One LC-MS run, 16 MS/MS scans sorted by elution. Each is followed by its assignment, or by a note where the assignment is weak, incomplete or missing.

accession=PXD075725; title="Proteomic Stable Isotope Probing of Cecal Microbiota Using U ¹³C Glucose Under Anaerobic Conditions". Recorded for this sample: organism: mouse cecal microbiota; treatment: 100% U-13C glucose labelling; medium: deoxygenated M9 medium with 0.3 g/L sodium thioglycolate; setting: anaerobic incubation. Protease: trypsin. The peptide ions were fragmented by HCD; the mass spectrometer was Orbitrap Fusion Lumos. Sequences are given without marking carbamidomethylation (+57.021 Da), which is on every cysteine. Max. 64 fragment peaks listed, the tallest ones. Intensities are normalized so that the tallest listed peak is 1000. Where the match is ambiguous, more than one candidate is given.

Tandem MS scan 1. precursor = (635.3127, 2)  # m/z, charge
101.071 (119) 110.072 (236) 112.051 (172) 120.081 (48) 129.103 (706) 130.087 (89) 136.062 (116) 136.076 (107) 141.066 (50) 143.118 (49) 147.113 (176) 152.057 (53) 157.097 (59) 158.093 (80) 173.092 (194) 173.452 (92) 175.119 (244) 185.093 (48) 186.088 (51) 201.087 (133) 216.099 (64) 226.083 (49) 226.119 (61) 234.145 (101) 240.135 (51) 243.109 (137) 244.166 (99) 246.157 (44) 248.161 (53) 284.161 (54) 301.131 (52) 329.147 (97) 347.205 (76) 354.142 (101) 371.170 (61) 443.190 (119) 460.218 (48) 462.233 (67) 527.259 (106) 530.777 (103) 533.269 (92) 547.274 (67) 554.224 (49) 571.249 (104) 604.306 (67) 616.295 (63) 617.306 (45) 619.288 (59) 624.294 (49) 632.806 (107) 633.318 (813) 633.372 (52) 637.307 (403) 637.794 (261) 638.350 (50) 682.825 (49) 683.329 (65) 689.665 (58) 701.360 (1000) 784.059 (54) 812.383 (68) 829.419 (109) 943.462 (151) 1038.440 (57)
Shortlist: not identified

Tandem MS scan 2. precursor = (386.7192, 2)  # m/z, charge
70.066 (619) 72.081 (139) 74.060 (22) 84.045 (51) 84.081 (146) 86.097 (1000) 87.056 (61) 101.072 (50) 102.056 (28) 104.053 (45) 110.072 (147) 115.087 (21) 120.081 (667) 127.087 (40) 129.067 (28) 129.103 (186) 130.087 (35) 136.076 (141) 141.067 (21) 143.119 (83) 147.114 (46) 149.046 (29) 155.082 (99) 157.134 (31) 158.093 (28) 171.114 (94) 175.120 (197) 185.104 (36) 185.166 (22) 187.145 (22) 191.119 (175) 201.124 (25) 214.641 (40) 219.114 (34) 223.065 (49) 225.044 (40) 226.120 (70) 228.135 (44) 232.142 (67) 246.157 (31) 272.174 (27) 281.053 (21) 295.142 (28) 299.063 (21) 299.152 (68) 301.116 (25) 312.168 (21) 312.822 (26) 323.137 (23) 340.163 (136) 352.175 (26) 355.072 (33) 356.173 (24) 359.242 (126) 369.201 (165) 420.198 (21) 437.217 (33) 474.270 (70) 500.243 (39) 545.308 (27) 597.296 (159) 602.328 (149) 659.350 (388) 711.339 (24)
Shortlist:
1. LGGADIAR	strong
Error: -0.1 ppm; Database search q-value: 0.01
Annotation: 175.120 -> y1; 246.157 -> y2; 359.242 -> y3; 474.270 -> y4; 545.308 -> y5; 602.328 -> y6; 659.350 -> y7; 171.114 -> b2; 228.135 -> b3; 158.093 -> y1-NH3; 143.119 -> a2; 301.116 -> internal GGAD; 86.097 -> immonium L/I

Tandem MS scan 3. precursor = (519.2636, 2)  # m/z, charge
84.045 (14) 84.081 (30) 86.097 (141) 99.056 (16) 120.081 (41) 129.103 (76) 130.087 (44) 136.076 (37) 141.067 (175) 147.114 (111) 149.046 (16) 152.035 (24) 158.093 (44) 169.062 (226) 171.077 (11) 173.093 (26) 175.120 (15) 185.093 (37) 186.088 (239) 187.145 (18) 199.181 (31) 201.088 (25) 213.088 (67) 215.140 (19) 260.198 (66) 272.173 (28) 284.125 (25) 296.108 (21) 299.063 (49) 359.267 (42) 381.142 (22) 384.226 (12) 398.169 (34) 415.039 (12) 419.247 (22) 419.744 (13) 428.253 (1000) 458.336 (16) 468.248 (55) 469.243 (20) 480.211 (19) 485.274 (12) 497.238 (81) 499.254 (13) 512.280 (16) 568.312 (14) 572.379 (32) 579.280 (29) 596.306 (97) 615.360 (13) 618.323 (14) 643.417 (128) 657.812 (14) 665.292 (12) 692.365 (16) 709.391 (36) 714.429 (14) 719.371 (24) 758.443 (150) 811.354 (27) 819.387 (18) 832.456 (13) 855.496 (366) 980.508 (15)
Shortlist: unassigned

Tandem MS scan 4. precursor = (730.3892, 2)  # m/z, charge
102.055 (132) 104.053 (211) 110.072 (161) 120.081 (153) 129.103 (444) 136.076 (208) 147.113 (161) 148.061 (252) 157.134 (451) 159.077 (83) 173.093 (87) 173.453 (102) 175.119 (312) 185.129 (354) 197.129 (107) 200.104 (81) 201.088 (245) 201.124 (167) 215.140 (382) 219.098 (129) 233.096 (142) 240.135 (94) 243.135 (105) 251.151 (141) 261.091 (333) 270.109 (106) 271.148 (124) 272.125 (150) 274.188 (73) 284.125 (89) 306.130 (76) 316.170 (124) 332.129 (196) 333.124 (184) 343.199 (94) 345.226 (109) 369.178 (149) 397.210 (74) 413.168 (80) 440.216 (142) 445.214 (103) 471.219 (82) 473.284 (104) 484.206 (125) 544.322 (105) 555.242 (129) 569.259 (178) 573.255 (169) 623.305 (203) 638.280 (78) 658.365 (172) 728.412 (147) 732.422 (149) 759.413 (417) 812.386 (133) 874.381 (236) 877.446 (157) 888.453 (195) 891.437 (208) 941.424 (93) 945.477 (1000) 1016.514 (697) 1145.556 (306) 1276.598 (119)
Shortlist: no peptide assigned

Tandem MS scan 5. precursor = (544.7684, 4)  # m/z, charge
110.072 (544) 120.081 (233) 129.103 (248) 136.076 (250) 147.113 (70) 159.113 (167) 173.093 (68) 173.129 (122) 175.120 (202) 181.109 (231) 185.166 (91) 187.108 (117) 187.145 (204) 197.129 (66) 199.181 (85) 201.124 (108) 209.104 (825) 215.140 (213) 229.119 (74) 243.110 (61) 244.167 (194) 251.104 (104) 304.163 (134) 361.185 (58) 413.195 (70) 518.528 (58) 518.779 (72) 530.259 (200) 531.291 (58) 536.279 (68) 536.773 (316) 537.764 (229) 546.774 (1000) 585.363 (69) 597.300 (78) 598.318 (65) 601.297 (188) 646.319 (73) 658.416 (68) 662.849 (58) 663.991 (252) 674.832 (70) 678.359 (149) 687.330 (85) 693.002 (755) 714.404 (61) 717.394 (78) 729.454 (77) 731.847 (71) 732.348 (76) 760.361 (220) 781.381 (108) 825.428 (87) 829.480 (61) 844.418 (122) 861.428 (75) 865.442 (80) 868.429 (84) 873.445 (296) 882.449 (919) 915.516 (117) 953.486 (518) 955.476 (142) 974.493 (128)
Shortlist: unidentified

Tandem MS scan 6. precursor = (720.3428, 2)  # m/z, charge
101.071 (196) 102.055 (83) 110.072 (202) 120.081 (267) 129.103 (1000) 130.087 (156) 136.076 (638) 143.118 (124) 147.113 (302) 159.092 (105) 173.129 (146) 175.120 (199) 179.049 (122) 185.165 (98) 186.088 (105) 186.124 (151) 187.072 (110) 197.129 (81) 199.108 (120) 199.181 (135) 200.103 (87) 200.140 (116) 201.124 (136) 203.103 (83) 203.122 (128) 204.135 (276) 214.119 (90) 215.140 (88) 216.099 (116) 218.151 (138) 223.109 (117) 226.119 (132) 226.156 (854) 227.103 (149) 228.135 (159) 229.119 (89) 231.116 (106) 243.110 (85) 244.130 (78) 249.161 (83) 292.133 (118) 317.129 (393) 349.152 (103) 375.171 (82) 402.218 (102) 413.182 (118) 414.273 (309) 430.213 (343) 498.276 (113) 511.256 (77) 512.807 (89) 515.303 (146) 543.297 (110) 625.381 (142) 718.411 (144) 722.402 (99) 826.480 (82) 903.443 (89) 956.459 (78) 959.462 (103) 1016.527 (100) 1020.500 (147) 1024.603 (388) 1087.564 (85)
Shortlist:
1. QGYAPQDIAYEGK	moderate
Annotation: 147.113 -> y1; 204.135 -> y2; 1020.500 -> y9; 186.088 -> b2; 349.152 -> b3; 129.103 -> y1-H2O; 130.087 -> y1-NH3; 186.124 -> y2-H2O; 101.071 -> a1; 102.055 -> immonium E; 136.076 -> immonium Y

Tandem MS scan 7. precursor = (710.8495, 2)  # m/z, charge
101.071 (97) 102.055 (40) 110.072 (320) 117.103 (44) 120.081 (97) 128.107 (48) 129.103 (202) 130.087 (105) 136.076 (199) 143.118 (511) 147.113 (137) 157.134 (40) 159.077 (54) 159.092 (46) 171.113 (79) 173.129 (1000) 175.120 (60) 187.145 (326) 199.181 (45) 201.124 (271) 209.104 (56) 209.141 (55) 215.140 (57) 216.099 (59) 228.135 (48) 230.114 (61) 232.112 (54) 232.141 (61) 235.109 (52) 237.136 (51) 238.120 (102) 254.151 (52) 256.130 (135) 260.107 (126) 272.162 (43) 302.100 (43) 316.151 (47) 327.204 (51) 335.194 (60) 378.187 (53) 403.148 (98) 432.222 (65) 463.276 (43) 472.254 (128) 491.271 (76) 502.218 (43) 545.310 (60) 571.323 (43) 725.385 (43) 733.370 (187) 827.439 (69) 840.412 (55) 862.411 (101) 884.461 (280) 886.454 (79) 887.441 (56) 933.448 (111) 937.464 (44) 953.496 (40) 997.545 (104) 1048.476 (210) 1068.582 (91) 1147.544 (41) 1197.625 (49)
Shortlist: unidentified

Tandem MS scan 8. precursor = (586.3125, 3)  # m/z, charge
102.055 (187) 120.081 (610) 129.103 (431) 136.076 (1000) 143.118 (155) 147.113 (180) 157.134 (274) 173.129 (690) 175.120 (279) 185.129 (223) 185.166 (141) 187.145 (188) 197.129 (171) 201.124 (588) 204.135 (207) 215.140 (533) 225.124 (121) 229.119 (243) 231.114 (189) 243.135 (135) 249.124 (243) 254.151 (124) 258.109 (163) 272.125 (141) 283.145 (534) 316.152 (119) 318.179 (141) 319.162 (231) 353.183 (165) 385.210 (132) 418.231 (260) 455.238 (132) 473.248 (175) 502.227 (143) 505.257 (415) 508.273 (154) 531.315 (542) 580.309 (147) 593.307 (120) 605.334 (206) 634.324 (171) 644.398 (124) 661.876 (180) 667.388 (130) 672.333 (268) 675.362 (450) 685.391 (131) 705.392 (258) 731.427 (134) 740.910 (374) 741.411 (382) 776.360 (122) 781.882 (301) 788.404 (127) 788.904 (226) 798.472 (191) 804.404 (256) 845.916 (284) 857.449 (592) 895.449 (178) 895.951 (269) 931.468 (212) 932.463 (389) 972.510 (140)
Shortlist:
1. EFASLEGDKILVHGGGK	very strong
Error: +0.1 ppm; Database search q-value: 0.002
Annotation: 147.113 -> y1; 204.135 -> y2; 318.179 -> y4; 455.238 -> y5; 667.388 -> y7; 605.334 -> y12++; 661.876 -> y13++; 705.392 -> y14++; 740.910 -> y15++; 129.103 -> y1-H2O; 593.307 -> b11-H2O++; 102.055 -> a1; 249.124 -> a2; 580.309 -> parent-H2O+++; 120.081 -> immonium F; 741.411 -> y15++ isotope

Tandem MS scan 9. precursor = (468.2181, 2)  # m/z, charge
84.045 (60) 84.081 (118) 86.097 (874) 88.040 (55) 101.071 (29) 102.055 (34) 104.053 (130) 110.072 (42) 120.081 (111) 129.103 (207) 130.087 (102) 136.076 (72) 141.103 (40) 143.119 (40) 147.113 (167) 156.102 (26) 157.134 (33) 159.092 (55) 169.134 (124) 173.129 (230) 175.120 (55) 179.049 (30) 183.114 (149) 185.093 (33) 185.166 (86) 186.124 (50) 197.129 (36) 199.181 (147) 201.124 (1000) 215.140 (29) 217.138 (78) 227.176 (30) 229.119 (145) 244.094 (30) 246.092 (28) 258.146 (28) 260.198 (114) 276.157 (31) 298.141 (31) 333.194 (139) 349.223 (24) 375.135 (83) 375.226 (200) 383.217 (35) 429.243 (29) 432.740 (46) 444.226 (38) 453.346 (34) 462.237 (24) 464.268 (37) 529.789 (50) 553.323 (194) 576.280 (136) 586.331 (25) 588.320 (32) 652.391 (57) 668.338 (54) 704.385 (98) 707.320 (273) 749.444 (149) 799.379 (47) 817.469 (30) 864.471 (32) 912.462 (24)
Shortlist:
1. DLMNEWK	strong
Error: -0.2 ppm; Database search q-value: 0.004
Annotation: 147.113 -> y1; 333.194 -> y2; 462.237 -> y3; 576.280 -> y4; 707.320 -> y5; 229.119 -> b2; 129.103 -> y1-H2O; 130.087 -> y1-NH3; 444.226 -> y3-H2O; 88.040 -> a1; 201.124 -> a2; 244.094 -> internal NE; 246.092 -> internal MN; 375.135 -> internal MNE; 84.045 -> immonium E-H2O; 84.081 -> immonium K-NH3; 86.097 -> immonium L/I; 102.055 -> immonium E; 104.053 -> immonium M; 159.092 -> immonium W

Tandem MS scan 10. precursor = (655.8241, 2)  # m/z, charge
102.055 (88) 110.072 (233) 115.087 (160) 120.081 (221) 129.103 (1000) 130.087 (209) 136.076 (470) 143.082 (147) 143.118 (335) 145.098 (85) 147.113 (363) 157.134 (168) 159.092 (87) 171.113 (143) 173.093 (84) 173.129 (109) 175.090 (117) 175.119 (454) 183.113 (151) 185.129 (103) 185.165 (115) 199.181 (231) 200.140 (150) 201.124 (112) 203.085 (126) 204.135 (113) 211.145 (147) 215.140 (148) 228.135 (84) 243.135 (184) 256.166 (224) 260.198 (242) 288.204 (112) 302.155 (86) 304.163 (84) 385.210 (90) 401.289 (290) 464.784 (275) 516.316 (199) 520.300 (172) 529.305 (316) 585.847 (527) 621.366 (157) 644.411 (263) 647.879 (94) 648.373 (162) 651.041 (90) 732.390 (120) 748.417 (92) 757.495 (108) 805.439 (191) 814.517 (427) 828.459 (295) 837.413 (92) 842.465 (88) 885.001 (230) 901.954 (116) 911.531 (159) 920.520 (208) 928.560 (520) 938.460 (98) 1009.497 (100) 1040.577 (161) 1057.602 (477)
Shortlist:
1. MAVATSAFIDER	moderate
Annotation: 175.119 -> y1; 304.163 -> y2; 837.413 -> y7; 938.460 -> y8; 1009.497 -> y9; 203.085 -> b2; 302.155 -> b3; 175.090 -> a2; 102.055 -> immonium E; 120.081 -> immonium F

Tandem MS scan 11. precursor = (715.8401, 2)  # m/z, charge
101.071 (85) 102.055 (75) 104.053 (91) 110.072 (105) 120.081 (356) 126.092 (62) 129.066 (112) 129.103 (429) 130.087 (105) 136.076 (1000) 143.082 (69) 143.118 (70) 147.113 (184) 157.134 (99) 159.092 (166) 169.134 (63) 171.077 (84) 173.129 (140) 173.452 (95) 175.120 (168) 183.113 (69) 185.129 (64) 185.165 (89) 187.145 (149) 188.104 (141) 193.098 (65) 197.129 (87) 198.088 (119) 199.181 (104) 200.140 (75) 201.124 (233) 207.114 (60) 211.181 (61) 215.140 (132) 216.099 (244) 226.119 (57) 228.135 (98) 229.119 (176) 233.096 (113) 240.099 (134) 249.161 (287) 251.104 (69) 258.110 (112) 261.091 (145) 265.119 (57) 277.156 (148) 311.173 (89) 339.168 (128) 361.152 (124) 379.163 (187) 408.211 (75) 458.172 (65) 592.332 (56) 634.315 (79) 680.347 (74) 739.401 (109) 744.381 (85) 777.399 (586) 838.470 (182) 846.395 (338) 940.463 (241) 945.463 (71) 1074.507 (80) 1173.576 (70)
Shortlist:
1. EQVEVPDCWLR	strong
Error: -0.2 ppm; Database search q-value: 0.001
Annotation: 175.120 -> y1; 634.315 -> y4; 846.395 -> y6; 945.463 -> y7; 1074.507 -> y8; 1173.576 -> y9; 258.110 -> b2; 240.099 -> b2-H2O; 339.168 -> b3-H2O; 102.055 -> a1; 101.071 -> immonium Q; 159.092 -> immonium W

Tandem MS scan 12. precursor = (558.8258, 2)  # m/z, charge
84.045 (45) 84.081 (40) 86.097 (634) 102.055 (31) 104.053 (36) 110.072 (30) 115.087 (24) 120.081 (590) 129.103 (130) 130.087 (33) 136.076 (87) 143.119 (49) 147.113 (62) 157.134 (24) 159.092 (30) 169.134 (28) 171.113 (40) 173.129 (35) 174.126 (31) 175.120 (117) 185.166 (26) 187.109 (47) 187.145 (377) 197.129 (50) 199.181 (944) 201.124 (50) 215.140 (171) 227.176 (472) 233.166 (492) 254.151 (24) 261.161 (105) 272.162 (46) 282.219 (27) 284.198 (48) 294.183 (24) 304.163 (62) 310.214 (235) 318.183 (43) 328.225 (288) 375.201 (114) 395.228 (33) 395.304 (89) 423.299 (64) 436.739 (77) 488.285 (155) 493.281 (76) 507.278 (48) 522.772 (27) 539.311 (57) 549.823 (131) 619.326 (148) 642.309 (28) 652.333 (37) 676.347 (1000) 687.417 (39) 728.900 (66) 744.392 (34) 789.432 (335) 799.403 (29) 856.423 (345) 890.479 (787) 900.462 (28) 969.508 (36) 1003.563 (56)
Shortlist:
1. LLTLGMIAER	very strong
Error: -0.2 ppm; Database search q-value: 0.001
Annotation: 175.120 -> y1; 304.163 -> y2; 375.201 -> y3; 488.285 -> y4; 619.326 -> y5; 676.347 -> y6; 789.432 -> y7; 890.479 -> y8; 1003.563 -> y9; 227.176 -> b2; 328.225 -> b3; 436.739 -> y8-H2O++; 493.281 -> y9-H2O++; 310.214 -> b3-H2O; 423.299 -> b4-H2O; 199.181 -> a2; 549.823 -> parent-H2O++; 143.119 -> internal LG-CO; 171.113 -> internal LG; 187.145 -> internal LT-CO; 197.129 -> internal LT-H2O; 215.140 -> internal LT; 254.151 -> internal TLG-H2O; 272.162 -> internal TLG; 84.045 -> immonium E-H2O; 86.097 -> immonium L/I; 102.055 -> immonium E; 104.053 -> immonium M
Apparently also in the isolation window: FLGFEQTFK (2+), giving 147.113 -> y1; 261.161 -> b2; 294.183 -> y2; 318.183 -> b3; 395.228 -> y3; 652.333 -> y5; 799.403 -> y6; 856.423 -> y7; 969.508 -> y8

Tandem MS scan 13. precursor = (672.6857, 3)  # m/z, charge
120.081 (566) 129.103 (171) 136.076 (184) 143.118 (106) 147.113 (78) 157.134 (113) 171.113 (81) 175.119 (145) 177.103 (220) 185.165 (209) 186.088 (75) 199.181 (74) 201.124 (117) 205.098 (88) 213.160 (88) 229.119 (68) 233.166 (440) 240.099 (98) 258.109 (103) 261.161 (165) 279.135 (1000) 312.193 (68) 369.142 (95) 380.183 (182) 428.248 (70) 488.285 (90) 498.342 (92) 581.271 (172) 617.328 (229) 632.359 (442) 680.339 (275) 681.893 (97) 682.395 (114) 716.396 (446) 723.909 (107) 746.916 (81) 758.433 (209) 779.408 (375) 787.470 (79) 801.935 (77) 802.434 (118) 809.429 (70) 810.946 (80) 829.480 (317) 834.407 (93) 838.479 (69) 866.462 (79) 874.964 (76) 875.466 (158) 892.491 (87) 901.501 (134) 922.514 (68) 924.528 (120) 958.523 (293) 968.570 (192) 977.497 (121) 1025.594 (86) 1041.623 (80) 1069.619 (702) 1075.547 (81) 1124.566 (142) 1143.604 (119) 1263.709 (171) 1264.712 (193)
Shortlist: no reliable match

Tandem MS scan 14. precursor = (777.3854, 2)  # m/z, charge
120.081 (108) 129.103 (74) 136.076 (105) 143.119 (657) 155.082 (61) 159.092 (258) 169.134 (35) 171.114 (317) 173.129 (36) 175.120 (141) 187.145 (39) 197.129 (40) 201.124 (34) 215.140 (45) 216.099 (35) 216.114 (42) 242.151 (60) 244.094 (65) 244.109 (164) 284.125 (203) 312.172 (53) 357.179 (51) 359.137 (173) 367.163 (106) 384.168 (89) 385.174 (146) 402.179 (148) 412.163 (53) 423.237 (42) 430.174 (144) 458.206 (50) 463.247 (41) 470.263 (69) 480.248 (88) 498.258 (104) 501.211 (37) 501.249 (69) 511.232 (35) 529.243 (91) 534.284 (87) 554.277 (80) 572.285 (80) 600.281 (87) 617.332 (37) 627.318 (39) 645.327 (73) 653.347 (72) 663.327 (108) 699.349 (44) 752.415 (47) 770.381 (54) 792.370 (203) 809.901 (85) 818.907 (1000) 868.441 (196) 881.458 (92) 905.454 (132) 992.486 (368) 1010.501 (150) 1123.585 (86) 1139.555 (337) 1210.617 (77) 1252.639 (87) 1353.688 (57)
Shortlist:
1. AGNTSLEEVVMTFR	very strong
Error: +0.5 ppm; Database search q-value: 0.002
Annotation: 175.120 -> y1; 423.237 -> y3; 554.277 -> y4; 653.347 -> y5; 752.415 -> y6; 881.458 -> y7; 1010.501 -> y8; 1123.585 -> y9; 1210.617 -> y10; 992.486 -> y8-H2O; 120.081 -> immonium F

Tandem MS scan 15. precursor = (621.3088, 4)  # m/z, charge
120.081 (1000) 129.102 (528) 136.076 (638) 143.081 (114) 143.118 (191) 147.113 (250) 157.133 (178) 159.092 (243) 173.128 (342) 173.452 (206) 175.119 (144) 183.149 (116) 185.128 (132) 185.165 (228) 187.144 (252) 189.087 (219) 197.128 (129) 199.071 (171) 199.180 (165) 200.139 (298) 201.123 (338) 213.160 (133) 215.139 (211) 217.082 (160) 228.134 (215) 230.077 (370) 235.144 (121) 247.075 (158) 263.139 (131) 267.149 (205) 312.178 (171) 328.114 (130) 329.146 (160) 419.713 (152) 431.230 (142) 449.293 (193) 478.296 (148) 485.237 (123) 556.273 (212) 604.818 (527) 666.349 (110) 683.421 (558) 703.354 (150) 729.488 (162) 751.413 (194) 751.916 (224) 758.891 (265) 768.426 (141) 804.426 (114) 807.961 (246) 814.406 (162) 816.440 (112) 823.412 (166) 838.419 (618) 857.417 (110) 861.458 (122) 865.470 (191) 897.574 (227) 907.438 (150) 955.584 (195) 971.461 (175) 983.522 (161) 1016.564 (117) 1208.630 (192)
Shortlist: no peptide assigned

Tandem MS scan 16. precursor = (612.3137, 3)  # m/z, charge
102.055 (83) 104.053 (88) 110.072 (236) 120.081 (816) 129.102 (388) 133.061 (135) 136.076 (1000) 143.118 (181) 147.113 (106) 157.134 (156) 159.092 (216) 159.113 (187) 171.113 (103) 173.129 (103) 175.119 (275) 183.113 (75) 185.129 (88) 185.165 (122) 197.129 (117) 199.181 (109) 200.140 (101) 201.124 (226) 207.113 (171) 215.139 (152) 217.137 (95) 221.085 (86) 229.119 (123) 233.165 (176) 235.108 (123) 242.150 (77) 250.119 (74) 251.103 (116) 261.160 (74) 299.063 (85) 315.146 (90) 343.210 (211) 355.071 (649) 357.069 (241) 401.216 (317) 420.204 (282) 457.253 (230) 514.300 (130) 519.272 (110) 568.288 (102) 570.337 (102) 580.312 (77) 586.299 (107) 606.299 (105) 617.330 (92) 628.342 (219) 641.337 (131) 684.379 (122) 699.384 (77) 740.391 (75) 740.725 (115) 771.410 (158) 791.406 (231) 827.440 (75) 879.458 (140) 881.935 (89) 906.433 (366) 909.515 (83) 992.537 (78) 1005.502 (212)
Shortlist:
1. KNNDLAMFFIHELSR	very weak
Annotation: 175.119 -> y1; 641.337 -> y5; 606.299 -> parent-H2O+++; 102.055 -> immonium E; 104.053 -> immonium M; 110.072 -> immonium H; 120.081 -> immonium F